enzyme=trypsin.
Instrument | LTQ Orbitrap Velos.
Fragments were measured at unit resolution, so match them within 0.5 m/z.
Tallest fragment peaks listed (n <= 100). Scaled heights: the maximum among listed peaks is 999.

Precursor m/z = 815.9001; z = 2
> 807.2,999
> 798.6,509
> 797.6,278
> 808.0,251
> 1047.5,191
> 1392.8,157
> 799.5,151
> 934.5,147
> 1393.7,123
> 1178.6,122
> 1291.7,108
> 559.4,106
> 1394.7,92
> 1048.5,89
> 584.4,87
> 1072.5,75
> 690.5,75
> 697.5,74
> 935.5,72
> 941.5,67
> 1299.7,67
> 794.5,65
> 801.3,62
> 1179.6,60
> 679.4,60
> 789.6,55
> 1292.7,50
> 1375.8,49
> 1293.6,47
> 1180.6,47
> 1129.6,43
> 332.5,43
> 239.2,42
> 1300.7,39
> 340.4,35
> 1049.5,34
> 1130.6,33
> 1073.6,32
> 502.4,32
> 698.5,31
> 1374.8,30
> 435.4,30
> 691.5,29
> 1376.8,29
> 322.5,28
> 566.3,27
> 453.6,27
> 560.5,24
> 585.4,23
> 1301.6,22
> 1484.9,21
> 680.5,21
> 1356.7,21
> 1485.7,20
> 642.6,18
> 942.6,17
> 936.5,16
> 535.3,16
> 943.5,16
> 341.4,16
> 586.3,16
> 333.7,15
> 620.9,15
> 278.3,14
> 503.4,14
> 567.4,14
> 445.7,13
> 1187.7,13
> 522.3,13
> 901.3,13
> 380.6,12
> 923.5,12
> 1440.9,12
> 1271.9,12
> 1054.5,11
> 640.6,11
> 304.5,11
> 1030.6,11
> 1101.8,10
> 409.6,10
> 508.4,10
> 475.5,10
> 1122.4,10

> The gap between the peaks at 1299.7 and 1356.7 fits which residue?
Difference 57.0, in line with glycine (G) (residue mass 57.0).

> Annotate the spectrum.
239.2 b2, 435.4 b4-H2O, 502.4 y5, 503.4 y5 13C, 559.4 y6, 560.5 y6 13C, 566.3 b5-H2O, 584.4 b5, 585.4 b5 13C, 679.4 b6-H2O, 680.5 b6-H2O 13C, 690.5 y7, 691.5 y7 13C, 697.5 b6, 698.5 b6 13C, 794.5 b7-H2O, 807.2 precursor-H2O++, 923.5 b8-H2O, 934.5 y9, 935.5 y9 13C, 941.5 b8, 942.6 b8 13C, 1047.5 y10, 1048.5 y10 13C, 1072.5 b9, 1073.6 b9 13C, 1129.6 b10, 1130.6 b10 13C, 1178.6 y11, 1179.6 y11 13C, 1291.7 y12, 1292.7 y12 13C, 1299.7 b12, 1300.7 b12 13C, 1356.7 b13, 1374.8 y13-H2O, 1375.8 y13-NH3, 1376.8 y13-NH3 13C, 1392.8 y13, 1393.7 y13 13C, 1484.9 b14

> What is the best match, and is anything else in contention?
THTLMLDEMGGIGQK
How sure: near certain, 99%

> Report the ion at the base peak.
The ion observed at m/z 807.2 is precursor-H2O++. It represents the whole peptide after loss of water.

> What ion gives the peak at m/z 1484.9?
Ion b14 is the peak at m/z 1484.9: the first 14 residues (THTLMLDEMGGIGQ), charge 1+.

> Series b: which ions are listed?
b2, b5, b6, b8, b9, b10, b12, b13 and b14.

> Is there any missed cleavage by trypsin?
None were missed.